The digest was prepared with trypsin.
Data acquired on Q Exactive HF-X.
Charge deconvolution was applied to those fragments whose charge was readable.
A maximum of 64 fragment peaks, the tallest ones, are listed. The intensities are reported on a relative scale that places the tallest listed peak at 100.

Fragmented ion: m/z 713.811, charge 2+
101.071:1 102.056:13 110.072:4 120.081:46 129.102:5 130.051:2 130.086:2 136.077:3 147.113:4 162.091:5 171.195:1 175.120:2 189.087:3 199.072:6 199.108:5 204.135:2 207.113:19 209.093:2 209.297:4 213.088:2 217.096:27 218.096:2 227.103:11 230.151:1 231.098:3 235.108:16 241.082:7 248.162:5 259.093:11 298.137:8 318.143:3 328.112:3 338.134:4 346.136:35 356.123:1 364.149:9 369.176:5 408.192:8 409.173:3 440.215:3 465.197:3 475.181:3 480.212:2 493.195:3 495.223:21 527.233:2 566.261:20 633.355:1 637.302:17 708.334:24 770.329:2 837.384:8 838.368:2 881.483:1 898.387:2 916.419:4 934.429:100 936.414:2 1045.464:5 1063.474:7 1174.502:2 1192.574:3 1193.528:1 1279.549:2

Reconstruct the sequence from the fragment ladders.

The precursor has m/z 713.811 and charge 2+, which gives a neutral mass of 1425.607 Da.

Series: y; read from: C-terminus; start: water plus a proton (19.018):
y1 147.113: +128.095 = K
y2 248.162: +101.049 = T
y3 408.192: +160.030 = C(+57.02)
y4 495.223: +87.031 = S
y5 566.261: +71.038 = A
y6 637.302: +71.041 = A
y7 708.334: +71.032 = A
y8 837.384: +129.050 = E
y9 934.429: +97.045 = P
y10 1063.474: +129.045 = E
y12 1279.549: +216.075 = a gap consistent with D + T, or E + S
From the last y ion to the intact peptide (MH+): 147.07 = F

b ladder from the N-terminus, baseline proton = 1.007:
b2 235.108: +234.101 = a gap consistent with A + Y, or F + S, or H + P
b3 364.149: +129.041 = E
b4 493.195: +129.046 = E

Across the two ladders, b 235.108 to the complement of y 1279.549: 87.03 = S

The match is the peptide FSEEPEAAASC(cam)TK. Its calculated mass is 1425.608 Da.

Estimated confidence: 0.99
Annotated peaks:
| m/z | ion |
|---|---|
| 147.113 | y1 |
| 248.162 | y2 |
| 408.192 | y3 |
| 495.223 | y4 |
| 566.261 | y5 |
| 637.302 | y6 |
| 708.334 | y7 |
| 837.384 | y8 |
| 934.429 | y9 |
| 1063.474 | y10 |
| 1279.549 | y12 |
| 235.108 | b2 |
| 364.149 | b3 |
| 493.195 | b4 |
| 129.102 | y1-18 |
| 130.086 | y1-17 |
| 230.151 | y2-18 |
| 916.419 | y9-18 |
| 1045.464 | y10-18 |
| 1174.502 | y11-18 |
| 217.096 | b2-18 |
| 346.136 | b3-18 |
| 475.181 | b4-18 |
| 207.113 | a2 |
| 465.197 | a4 |
| 199.108 | int. EP-28 |
| 209.093 | int. EP-18 |
| 227.103 | int. EP |
| 231.098 | int. EE-28 |
| 241.082 | int. EE-18 |
| 259.093 | int. EE |
| 298.137 | int. PEA |
| 369.176 | int. PEAA |
| 440.215 | int. PEAAA |
| 102.056 | E immonium |
| 120.081 | F immonium |